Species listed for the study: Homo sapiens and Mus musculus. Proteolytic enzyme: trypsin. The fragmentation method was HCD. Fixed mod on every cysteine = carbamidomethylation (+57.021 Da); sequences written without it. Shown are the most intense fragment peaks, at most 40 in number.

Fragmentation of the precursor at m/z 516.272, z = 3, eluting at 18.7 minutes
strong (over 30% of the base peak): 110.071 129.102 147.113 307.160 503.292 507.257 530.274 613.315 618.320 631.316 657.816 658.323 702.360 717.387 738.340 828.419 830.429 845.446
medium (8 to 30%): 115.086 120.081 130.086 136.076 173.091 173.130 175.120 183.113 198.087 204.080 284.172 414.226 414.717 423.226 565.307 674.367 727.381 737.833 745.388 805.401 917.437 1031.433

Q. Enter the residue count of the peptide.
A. It contains 13 residues.

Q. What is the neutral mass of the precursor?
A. 1545.794 Da. Working: subtract the proton mass 1.00728 from the m/z, then multiply by 3.

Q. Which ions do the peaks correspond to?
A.
y1 +K: 147.113
y4 +ERA: 503.292
y5 +D: 618.320
y6 +V: 717.387
y7 +Q: 845.446
y7^2: 423.226
b4: 530.274
b5 +T: 631.316
b6 +A: 702.360
y1-H2O: 129.102
y1-NH3: 130.086
y7-NH3: 828.419
y7-H2O^2: 414.226
y7-NH3^2: 414.717
b5-H2O: 613.315
b5-H2O^2: 307.160
a6: 674.367
internal-TA: 173.091

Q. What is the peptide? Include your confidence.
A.
1. RMIETAQVDERAK: confident

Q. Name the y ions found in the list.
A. y1, y4, y5, y6 and y7.